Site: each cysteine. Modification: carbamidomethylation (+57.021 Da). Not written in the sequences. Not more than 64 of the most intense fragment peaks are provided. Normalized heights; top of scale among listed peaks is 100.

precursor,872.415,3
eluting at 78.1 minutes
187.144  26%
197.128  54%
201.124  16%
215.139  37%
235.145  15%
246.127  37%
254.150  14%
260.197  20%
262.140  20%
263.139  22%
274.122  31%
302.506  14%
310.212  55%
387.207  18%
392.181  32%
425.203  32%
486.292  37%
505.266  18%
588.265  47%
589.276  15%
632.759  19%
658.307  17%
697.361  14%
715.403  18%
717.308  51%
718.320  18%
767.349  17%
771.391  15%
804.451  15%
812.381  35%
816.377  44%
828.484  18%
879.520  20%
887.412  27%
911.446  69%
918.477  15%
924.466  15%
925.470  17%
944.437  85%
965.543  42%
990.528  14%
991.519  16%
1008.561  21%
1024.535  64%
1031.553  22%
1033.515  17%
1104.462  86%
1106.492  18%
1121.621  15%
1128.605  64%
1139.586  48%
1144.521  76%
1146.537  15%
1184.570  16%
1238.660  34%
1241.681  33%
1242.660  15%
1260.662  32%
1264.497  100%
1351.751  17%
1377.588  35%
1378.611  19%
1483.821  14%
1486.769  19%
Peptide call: LTLPGVKEGEDVLCCGAVEYYDK - 0.99
Mods: only the fixed ones
Formula: C114H179N27O39S2
Backbone bonds with an ion: 13 of 22
Ions assigned: a2 at 187.144, b2-H2O at 197.128, b2 at 215.139, internal-LC-CO at 246.127, internal-PGV at 254.150, y2 at 262.140, internal-LC at 274.122, b3-H2O at 310.212, internal-VEY at 392.181, y3 at 425.203, y4 at 588.265, y10++ at 632.759, y5 at 717.308, y6 at 816.377, y7 at 887.412, y8 at 944.437, y9 at 1104.462, b11 at 1139.586, y20++ at 1144.521, b12 at 1238.660, y10 at 1264.497, b13 at 1351.751, y11 at 1377.588

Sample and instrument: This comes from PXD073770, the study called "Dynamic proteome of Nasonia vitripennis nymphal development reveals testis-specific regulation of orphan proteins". The analysed material came from Nasonia vitripennis. The proteins were cleaved with trypsin. Spectra were acquired on Q Exactive HF.